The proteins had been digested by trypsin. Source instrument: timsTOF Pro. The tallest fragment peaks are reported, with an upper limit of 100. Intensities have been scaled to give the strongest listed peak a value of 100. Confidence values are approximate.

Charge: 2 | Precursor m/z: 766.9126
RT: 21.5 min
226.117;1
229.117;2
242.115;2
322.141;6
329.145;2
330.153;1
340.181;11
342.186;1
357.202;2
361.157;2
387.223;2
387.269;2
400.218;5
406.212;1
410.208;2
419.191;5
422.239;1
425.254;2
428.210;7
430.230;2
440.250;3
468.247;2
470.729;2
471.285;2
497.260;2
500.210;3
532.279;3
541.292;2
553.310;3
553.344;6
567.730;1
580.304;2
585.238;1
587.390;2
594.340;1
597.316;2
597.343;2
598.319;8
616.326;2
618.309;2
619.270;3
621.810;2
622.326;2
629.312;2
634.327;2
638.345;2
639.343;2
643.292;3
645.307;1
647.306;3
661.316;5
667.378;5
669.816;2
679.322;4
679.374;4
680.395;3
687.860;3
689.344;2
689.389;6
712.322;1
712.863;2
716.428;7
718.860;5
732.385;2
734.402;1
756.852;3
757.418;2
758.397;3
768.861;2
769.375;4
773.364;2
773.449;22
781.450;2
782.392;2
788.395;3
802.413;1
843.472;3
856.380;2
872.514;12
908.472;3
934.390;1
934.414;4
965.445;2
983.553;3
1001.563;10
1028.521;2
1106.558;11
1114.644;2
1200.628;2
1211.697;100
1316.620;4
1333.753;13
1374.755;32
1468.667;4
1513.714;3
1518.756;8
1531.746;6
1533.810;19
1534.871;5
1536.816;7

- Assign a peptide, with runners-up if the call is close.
  SAYPIEVGESLVIR
Confidence in the match: probable
Other possibilities: none in contention

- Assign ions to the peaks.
  229.117 int EV; 322.141 b3; 387.223 y7(2+); 387.269 y3; 419.191 b4; 532.279 b5; 587.390 y5; 597.343 y11-18(2+); 661.316 b6; 679.374 y12-17(2+); 716.428 y6; 758.397 precursor-17(2+); 773.449 y7; 872.514 y8; 983.553 y9-18; 1001.563 y9; 1114.644 y10; 1211.697 y11; 1374.755 y12

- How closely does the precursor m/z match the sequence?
  Compared with the calculated m/z (766.9196), the error amounts to -9.1 ppm.

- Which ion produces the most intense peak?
  m/z 1211.697 represents y11, namely the last 11 residues (PIEVGESLVIR), charge 1+.

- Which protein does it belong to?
  NAD kinase (nadK, B2UQM1), residues 245 to 258.